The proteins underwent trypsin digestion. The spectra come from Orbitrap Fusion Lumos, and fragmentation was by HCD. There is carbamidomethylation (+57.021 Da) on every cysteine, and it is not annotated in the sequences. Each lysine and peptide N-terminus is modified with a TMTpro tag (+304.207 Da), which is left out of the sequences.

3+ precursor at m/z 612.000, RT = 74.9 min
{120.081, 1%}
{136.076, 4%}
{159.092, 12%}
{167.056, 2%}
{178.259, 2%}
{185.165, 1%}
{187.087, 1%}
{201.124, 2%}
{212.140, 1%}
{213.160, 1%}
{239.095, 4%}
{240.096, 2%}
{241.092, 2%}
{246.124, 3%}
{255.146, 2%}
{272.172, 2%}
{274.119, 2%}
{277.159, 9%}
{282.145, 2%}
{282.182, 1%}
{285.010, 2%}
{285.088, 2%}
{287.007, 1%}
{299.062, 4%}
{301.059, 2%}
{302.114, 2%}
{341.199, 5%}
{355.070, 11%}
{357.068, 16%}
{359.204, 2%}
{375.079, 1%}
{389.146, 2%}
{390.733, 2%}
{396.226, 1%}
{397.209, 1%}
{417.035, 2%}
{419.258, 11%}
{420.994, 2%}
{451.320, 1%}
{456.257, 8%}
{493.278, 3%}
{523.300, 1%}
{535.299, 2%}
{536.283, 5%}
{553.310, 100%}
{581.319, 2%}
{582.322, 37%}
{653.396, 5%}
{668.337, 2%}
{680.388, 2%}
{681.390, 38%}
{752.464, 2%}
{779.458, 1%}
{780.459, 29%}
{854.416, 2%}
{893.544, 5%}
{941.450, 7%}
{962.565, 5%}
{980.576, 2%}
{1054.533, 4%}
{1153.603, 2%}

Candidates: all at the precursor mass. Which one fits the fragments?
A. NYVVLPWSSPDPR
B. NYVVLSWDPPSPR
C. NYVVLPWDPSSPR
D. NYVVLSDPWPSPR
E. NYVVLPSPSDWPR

Which one? B, NYVVLSWDPPSPR.

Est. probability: 99%
Fragment ions:
  136.08 immonium Y
  159.09 immonium W
  185.17 int VL-CO
  201.12 int LS
  213.16 int VL
  246.12 int SW-CO
  255.15 y2-NH3
  272.17 y2
  274.12 int SW
  277.16 y5 2+
  282.15 int PPS
  302.11 int WD
  359.20 y3
  389.15 int SWD
  419.26 b1
  456.26 y4
  535.30 y5-H2O
  536.28 y5-NH3
  553.31 y5
  582.32 b2
  653.40 a3
  668.34 y6
  681.39 b3
  752.46 a4
  780.46 b4
  854.42 y7
  893.54 b5
  941.45 y8
  962.57 b6-H2O
  980.58 b6
  1054.53 y9
  1153.60 y10